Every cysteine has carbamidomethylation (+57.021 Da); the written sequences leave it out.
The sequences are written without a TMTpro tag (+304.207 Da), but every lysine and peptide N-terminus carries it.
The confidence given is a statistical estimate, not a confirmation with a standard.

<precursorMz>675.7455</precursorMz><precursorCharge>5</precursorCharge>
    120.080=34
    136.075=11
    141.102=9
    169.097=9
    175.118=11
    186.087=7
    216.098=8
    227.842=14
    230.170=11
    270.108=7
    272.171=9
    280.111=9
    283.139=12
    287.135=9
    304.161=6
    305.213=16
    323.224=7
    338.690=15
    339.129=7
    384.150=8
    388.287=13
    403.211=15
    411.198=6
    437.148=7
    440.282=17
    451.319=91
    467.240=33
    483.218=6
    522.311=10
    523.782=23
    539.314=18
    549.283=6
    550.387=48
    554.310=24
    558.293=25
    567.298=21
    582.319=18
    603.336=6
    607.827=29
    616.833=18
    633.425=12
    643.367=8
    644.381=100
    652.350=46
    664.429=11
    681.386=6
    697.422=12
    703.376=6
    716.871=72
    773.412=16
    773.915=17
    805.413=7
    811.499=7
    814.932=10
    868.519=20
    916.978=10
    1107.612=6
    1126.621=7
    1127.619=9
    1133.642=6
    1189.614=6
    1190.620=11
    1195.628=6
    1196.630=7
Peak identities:
- 451.319: y1
- 550.387: y2
- 697.422: y3
- 1107.612: y7
- 554.310: y7++
- 539.314: b2
- 338.690: b3++
- 805.413: b4
- 403.211: b4++
- 467.240: b5++
- 523.782: b6++
- 567.298: b7++
- 616.833: b8++
- 652.350: b9++
- 716.871: b10++
- 773.412: b11++
- 633.425: y3-CH4SO
- 522.311: y7-CH4SO++
- 558.293: b7-H2O++
- 607.827: b8-H2O++
- 814.932: b12-H2O++
- 141.102: int PA-CO
- 169.097: int PA
- 186.087: int NA
- 216.098: int TN
- 283.139: int PAN
- 287.135: int TNA
- 411.198: int PANQ
- 437.148: int CFE
- 120.080: imm. F
- 136.075: imm. Y
- 305.213: intact tag
- 773.915: b11++ isotope
Candidate peptides: {"AYHEQLSVAEITNACFEPANQM(+15.99)VK": "99%"}
Monoisotopic mass: 3373.6932 Da | Explained intensity: 65% | Precursor neutral mass: 3373.691 Da

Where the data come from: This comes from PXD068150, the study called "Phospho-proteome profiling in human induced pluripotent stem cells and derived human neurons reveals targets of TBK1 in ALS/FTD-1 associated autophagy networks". In terms of species, the sample is from Homo sapiens. Experimental condition: method: TMTpro 18-plex, Orbitrap HCD MS2. The proteins were cleaved with trypsin. Fragmentation was carried out by HCD.